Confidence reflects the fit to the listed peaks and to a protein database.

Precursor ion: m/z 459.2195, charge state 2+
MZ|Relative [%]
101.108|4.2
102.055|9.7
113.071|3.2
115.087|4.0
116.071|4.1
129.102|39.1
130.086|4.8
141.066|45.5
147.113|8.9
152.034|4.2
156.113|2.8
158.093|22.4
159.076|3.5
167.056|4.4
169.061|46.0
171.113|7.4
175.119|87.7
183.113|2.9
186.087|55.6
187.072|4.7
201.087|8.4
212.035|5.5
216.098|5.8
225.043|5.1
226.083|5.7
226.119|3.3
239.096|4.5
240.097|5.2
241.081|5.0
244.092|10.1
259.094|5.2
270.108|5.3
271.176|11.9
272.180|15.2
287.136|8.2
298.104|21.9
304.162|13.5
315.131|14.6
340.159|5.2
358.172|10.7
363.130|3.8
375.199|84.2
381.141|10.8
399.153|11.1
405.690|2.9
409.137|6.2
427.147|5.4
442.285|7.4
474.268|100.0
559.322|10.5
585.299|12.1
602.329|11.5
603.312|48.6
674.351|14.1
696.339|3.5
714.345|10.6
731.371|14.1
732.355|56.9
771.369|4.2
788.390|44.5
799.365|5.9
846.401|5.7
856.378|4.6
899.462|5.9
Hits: {"ANEQ(deam)VAER": "99%"}
Modifications: deamidation on Q4
Elemental formula: C36H60N12O16
Calculated monoisotopic mass: 916.4250 Da
Precursor error: -0.6 ppm
Share of listed intensity explained: 65%
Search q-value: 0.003
From protein: Large ribosomal subunit assembly factor BipA (bipA, O07631)
Annotation: 102.06 is imm(E); 158.09 is a2; 169.06 is b2-NH3; 171.11 is internal-VA; 175.12 is y1; 186.09 is b2; 201.09 is internal-AE; 216.10 is internal-NE-CO; 226.08 is internal-NE-H2O; 241.08 is internal-EQ(deam)-H2O; 244.09 is internal-NE; 259.09 is internal-EQ(deam); 287.14 is a3; 298.10 is b3-NH3; 304.16 is y2; 315.13 is b3; 358.17 is y3-NH3; 375.20 is y3; 427.15 is b4-NH3; 474.27 is y4; 585.30 is y5-H2O; 603.31 is y5; 714.35 is y6-H2O; 732.36 is y6; 846.40 is y7

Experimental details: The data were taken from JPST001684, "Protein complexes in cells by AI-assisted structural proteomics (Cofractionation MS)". Organism(s): Bacillus subtilis subsp. subtilis str. 168. The protein sample was treated with trypsin for digestion. The instrument was Q Exactive.